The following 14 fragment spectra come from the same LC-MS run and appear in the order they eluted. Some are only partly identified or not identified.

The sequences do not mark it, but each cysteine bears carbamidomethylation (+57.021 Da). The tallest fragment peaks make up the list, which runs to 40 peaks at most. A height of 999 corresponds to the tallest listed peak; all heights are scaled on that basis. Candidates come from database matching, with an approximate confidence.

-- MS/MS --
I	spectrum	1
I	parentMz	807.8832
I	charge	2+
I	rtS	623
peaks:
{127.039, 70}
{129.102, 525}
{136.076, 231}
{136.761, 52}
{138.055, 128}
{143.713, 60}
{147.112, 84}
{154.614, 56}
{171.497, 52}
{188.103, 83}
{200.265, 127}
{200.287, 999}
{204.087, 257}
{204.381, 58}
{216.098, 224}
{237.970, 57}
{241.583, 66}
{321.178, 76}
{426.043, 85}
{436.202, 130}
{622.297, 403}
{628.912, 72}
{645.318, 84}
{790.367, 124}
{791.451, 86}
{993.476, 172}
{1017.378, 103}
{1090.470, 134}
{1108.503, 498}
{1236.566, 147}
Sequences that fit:
  NTYKDGNTVSVDSSK | good
Calculated monoisotopic mass: 1613.7533 Da | Bonds covered: 6 of 14
Ions assigned: 147.112: y1; 321.178: y3; 436.202: y4; 622.297: y6; 1108.503: y11; 216.098: b2; 993.476: b9; 129.102: y1-H2O; 188.103: a2; 136.076: Y immonium

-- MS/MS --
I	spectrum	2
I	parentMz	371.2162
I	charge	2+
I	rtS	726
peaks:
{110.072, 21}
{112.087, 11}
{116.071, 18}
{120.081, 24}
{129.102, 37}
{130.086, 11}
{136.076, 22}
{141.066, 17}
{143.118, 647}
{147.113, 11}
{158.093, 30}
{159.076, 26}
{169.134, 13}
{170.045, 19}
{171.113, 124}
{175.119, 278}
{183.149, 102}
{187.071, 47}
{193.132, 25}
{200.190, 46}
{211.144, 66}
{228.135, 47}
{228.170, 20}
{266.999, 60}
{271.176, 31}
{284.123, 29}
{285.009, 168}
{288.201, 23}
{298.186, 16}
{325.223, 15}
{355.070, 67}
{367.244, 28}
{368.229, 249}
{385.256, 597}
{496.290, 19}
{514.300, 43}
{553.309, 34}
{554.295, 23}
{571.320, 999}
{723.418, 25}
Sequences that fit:
  GLGEPIR | firm
Calculated monoisotopic mass: 740.4181 Da | Bonds covered: 5 of 6
Ions assigned: 175.119: y1; 288.201: y2; 385.256: y3; 514.300: y4; 571.320: y5; 171.113: b2; 228.135: b3; 158.093: y1-NH3; 271.176: y2-NH3; 367.244: y3-H2O; 368.229: y3-NH3; 496.290: y4-H2O; 553.309: y5-H2O; 554.295: y5-NH3; 143.118: a2; 159.076: internal GE-CO; 183.149: internal PI-CO; 187.071: internal GE; 211.144: internal PI; 284.123: internal GEP; 112.087: R-NH3 immonium

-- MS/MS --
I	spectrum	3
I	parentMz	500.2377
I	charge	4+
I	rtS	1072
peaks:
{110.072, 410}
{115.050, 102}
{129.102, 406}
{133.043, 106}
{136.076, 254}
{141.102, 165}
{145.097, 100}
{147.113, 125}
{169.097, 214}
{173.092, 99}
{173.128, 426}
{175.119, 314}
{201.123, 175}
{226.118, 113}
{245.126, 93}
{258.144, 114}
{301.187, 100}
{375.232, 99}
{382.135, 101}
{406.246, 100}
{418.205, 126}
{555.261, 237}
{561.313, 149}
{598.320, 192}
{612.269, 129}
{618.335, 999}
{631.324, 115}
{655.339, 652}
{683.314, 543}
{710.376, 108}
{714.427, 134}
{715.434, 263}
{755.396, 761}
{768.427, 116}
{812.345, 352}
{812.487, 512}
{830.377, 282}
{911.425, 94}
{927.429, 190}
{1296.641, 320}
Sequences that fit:
  LKSECPEATAVEQHNER | good
Calculated monoisotopic mass: 1996.9273 Da | Bonds covered: 5 of 16
Ions assigned: 175.119: y1; 418.205: y3; 555.261: y4; 683.314: y5; 911.425: y7; 110.072: H immonium; 133.043: C(cam) immonium

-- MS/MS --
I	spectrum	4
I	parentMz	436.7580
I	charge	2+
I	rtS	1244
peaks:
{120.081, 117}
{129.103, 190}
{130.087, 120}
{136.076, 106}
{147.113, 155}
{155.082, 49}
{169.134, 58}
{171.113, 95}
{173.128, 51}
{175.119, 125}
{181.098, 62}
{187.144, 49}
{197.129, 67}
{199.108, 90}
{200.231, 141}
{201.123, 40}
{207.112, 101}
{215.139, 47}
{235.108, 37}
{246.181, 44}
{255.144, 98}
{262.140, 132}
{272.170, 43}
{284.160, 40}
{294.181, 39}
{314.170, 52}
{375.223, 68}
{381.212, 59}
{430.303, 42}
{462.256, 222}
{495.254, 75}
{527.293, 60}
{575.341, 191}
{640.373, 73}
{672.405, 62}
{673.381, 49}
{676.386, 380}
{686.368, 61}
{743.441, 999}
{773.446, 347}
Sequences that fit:
  VPTISIDK | firm
Calculated monoisotopic mass: 871.5015 Da | Bonds covered: 7 of 7
Ions assigned: 147.113: y1; 262.140: y2; 375.223: y3; 462.256: y4; 575.341: y5; 676.386: y6; 773.446: y7; 197.129: b2; 129.103: y1-H2O; 130.087: y1-NH3; 169.134: a2

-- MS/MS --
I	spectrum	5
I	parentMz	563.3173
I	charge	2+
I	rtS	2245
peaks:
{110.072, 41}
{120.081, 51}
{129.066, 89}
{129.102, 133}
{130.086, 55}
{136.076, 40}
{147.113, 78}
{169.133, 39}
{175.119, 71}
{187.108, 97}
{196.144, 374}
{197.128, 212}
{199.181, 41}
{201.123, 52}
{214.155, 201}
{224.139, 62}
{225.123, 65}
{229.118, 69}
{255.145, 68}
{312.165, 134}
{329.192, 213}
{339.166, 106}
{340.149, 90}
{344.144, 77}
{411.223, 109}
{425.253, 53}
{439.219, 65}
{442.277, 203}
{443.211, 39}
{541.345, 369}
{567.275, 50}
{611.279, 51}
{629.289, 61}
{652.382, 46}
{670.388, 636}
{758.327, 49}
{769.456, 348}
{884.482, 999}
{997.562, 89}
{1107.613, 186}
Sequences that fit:
  QIDVEVIGPR | firm
Calculated monoisotopic mass: 1124.6190 Da | Bonds covered: 8 of 9
Ions assigned: 175.119: y1; 329.192: y3; 442.277: y4; 541.345: y5; 670.388: y6; 769.456: y7; 884.482: y8; 997.562: y9; 255.145: y2-NH3; 312.165: y3-NH3; 425.253: y4-NH3; 652.382: y6-H2O; 224.139: b2-H2O; 225.123: b2-NH3; 339.166: b3-H2O; 340.149: b3-NH3; 439.219: b4-NH3; 567.275: b5-H2O; 214.155: a2; 201.123: internal ID-CO; 229.118: internal ID; 344.144: internal DVE; 443.211: internal DVEV

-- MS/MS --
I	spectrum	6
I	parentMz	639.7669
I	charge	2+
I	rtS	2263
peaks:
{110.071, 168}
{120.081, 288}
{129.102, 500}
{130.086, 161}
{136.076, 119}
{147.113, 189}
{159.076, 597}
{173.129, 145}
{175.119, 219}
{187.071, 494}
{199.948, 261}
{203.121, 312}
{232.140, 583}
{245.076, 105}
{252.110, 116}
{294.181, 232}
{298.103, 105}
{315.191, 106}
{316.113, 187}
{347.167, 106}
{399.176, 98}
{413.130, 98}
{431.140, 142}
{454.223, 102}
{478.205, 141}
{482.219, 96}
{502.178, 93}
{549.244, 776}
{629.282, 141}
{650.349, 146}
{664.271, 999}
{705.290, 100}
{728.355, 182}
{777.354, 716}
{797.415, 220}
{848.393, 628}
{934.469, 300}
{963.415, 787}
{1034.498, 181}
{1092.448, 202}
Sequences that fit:
  DAEDALDAMDGR | firm
Calculated monoisotopic mass: 1277.5194 Da | Bonds covered: 10 of 11
Ions assigned: 175.119: y1; 232.140: y2; 347.167: y3; 478.205: y4; 549.244: y5; 664.271: y6; 777.354: y7; 848.393: y8; 963.415: y9; 187.071: b2; 316.113: b3; 431.140: b4; 502.178: b5; 298.103: b3-H2O; 413.130: b4-H2O; 159.076: a2; 245.076: internal ED

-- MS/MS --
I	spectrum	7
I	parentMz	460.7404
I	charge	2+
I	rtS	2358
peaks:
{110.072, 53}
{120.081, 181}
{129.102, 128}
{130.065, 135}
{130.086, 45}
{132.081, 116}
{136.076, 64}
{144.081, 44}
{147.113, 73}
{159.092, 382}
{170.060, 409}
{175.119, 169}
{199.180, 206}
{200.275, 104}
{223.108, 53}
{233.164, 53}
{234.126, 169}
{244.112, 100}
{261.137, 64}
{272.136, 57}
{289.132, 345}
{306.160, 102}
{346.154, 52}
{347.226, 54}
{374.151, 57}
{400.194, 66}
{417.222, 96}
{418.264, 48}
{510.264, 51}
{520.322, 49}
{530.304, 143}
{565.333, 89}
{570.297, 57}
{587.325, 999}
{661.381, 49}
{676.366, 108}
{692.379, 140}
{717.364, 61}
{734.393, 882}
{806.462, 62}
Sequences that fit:
  WFGLQNR | firm
Calculated monoisotopic mass: 919.4664 Da | Bonds covered: 5 of 6
Ions assigned: 175.119: y1; 417.222: y3; 530.304: y4; 587.325: y5; 734.393: y6; 272.136: y2-NH3; 400.194: y3-NH3; 570.297: y5-NH3; 717.364: y6-NH3; 306.160: a2; 120.081: F immonium; 159.092: W immonium

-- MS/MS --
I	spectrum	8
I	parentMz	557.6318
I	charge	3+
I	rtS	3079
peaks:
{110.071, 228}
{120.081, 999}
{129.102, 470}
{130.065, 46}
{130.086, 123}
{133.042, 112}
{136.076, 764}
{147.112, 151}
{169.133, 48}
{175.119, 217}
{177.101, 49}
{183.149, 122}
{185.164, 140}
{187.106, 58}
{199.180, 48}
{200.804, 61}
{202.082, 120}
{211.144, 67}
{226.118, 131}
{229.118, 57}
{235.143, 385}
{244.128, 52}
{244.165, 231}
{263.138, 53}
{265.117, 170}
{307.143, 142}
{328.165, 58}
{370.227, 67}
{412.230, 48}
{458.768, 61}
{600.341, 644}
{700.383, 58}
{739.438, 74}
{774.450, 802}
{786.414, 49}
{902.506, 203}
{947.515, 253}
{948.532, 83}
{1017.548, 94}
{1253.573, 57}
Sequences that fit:
  YVEYVDKPIFIER | good
Calculated monoisotopic mass: 1669.8716 Da | Bonds covered: 3 of 12
Ions assigned: 175.119: y1; 774.450: y6; 263.138: b2; 235.143: a2; 183.149: internal PI-CO; 211.144: internal PI; 229.118: internal VE; 244.128: internal DK; 600.341: internal PIFIE; 120.081: F immonium; 136.076: Y immonium

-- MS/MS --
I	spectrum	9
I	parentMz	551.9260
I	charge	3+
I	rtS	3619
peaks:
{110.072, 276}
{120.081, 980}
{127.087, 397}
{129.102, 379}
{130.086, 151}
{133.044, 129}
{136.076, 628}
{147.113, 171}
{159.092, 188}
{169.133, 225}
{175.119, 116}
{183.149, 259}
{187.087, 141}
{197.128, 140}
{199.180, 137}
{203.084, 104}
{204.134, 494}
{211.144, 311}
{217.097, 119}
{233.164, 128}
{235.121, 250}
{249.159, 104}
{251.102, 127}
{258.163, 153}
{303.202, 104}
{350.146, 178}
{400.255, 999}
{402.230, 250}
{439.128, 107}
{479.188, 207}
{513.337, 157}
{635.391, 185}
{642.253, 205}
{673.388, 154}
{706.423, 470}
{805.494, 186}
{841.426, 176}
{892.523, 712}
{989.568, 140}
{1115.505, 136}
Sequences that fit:
  FDYLCDYFKPASK | good
Calculated monoisotopic mass: 1652.7545 Da | Bonds covered: 3 of 12
Ions assigned: 147.113: y1; 402.230: y4; 1115.505: y9; 129.102: y1-H2O; 130.086: y1-NH3; 439.128: internal CDY; 120.081: F immonium; 133.044: C(cam) immonium; 136.076: Y immonium

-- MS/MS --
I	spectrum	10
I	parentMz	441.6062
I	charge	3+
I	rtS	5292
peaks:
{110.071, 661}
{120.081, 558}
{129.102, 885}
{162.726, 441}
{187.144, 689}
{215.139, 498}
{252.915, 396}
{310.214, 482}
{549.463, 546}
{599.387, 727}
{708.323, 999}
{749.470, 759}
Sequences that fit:
  LTLIDPATLLPR | tentative
Ions assigned: 599.387: y5; 215.139: b2; 749.470: y7-H2O; 310.214: b3-H2O; 187.144: a2

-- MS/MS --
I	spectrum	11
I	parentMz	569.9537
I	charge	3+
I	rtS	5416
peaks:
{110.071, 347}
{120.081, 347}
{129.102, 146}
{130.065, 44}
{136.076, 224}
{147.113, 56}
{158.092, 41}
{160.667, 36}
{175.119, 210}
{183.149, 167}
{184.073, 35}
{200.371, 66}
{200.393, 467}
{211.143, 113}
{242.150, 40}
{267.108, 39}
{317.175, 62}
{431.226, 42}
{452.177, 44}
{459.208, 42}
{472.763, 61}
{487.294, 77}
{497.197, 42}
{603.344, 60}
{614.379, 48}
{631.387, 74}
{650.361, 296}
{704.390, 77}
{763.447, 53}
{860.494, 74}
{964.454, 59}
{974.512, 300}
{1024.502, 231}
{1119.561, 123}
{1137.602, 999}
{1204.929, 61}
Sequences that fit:
  EGDNVWFPIYAIQR | good
Calculated monoisotopic mass: 1706.8417 Da | Bonds covered: 5 of 13
Ions assigned: 175.119: y1; 487.294: y4; 650.361: y5; 763.447: y6; 860.494: y7; 158.092: y1-NH3; 317.175: y5-NH3^2; 497.197: b5-H2O; 120.081: F immonium; 136.076: Y immonium

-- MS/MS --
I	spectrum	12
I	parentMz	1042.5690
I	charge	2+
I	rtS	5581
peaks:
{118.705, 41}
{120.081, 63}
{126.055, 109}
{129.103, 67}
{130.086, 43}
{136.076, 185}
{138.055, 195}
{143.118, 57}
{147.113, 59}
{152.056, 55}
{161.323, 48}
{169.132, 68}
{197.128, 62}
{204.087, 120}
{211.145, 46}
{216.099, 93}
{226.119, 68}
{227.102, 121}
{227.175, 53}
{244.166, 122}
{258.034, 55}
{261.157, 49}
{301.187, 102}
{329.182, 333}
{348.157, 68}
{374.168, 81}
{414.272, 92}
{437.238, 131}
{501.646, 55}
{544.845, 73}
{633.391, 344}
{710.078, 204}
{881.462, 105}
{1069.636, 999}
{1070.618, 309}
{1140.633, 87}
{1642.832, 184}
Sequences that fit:
  LSAGIPEFEAPPIEPLYLK | tentative
Ions assigned: 147.113: y1; 633.391: y5; 1069.636: y9; 329.182: b4; 129.103: y1-H2O; 130.086: y1-NH3; 244.166: a3; 301.187: a4; 211.145: internal IP; 216.099: internal SAG; 227.102: internal PE; 348.157: internal FEA; 374.168: internal PEF; 437.238: internal PPIE; 120.081: F immonium; 136.076: Y immonium

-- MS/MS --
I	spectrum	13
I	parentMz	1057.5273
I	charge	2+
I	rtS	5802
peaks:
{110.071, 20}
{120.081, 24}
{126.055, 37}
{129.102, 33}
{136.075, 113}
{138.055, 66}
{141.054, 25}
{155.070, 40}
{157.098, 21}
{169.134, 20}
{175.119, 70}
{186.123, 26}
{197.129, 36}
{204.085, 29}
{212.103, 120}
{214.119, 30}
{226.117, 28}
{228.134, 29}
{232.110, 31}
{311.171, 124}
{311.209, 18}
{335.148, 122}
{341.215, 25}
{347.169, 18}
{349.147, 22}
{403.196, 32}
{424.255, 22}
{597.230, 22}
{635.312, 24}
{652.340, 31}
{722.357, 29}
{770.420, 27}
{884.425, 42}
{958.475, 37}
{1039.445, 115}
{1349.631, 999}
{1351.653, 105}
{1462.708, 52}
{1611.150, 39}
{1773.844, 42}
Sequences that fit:
  GGVQPNVIPPCLTAIFDCR | good
Calculated monoisotopic mass: 2113.0449 Da | Bonds covered: 5 of 18
Ions assigned: 175.119: y1; 335.148: y2; 1349.631: y11; 1462.708: y12; 214.119: b3; 652.340: b7; 635.312: b7-NH3; 186.123: a3; 129.102: internal GV-CO; 157.098: internal GV; 212.103: internal PN; 226.117: internal QP; 228.134: internal VQ; 311.171: internal PNV; 424.255: internal PNVI; 120.081: F immonium

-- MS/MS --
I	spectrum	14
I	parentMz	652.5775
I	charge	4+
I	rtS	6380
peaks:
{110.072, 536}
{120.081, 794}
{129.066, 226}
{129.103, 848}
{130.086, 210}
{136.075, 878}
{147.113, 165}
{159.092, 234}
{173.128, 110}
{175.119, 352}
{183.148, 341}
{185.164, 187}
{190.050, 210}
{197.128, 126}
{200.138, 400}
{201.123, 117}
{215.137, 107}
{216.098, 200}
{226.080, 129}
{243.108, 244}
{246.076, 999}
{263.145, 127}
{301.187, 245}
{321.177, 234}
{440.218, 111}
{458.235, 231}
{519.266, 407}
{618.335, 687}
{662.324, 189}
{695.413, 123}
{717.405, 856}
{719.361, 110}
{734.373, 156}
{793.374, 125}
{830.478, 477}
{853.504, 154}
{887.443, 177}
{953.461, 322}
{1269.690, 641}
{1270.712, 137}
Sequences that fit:
  TNTEFKNPIFDHTTNLYLHSSK | tentative
Ions assigned: 147.113: y1; 321.177: y3; 458.235: y4; 216.098: b2; 129.103: y1-H2O; 130.086: y1-NH3; 110.072: H immonium; 120.081: F immonium; 136.075: Y immonium
Another precursor seems to contribute: NQGFIKPGDAVIVVTGWR/3 at m/z 653.03, with 175.119: y1; 243.108: b2; 519.266: y4; 618.335: y5; 717.405: y6; 1269.690: y12

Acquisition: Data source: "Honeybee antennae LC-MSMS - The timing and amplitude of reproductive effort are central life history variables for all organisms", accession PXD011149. Species: Apis mellifera. Proteins were subjected to digestion with trypsin. MS instrument: Q Exactive.